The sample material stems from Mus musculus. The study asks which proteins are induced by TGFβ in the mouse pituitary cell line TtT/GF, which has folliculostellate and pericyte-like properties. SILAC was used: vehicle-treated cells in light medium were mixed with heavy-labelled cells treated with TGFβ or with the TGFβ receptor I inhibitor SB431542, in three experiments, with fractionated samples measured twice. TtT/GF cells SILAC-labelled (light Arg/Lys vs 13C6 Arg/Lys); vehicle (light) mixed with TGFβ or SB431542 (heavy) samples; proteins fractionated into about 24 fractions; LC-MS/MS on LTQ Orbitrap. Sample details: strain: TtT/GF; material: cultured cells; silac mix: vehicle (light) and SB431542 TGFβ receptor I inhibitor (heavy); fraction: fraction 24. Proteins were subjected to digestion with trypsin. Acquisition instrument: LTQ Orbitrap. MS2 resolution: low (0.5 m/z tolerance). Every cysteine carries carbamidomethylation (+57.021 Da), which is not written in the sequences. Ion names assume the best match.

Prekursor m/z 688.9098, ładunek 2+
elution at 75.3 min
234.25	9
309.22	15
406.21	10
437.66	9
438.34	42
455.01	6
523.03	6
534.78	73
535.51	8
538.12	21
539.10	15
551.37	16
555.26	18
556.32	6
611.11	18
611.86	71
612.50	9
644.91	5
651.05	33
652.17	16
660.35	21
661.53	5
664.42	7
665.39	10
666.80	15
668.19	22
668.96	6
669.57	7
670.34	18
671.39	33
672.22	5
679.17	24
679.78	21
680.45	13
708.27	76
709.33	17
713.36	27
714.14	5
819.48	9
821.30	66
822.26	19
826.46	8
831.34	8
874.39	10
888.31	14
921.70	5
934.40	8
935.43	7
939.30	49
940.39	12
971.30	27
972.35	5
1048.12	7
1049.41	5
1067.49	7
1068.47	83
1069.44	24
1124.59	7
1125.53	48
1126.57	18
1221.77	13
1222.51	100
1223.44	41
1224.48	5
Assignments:
y5: 551.37
y6 +I: 664.42
y8 +PL: 874.39
y8^2+: 437.66
y9 +P: 971.30
y10 +P: 1068.47
y10^2+: 534.78
y11 +G: 1125.53
y12 +P: 1222.51
y12^2+: 611.86
y13^2+ +P: 660.35
b4: 309.22
b5 +P: 406.21
b8 +PPL: 713.36
b9 +I: 826.46
b10 +L: 939.30
precursor-H2O^2+: 679.78
b10 M+1: 940.39
y9 M+1: 972.35
y10 M+1: 1069.44
y11 M+1: 1126.57
y12 M+1: 1223.44
Suggested sequence: GPPGPPPLILPGMK(+6.02)
ID confidence: confident, 99%
Mods: a heavy SILAC label on K14; Molecular formula: C59[13C]6H107N15O15S; Calculated mass: 1375.7993 Da; Explained intensity: 52%; Bond coverage: 9 of 13; Source protein: Collagen alpha-2(IV) chain (Col4a2, P08122); Protein positions: 969-982; Taxon: Mus musculus; Observed mass: 1375.805 Da; Order taken from the database: P7-L8, P11-K14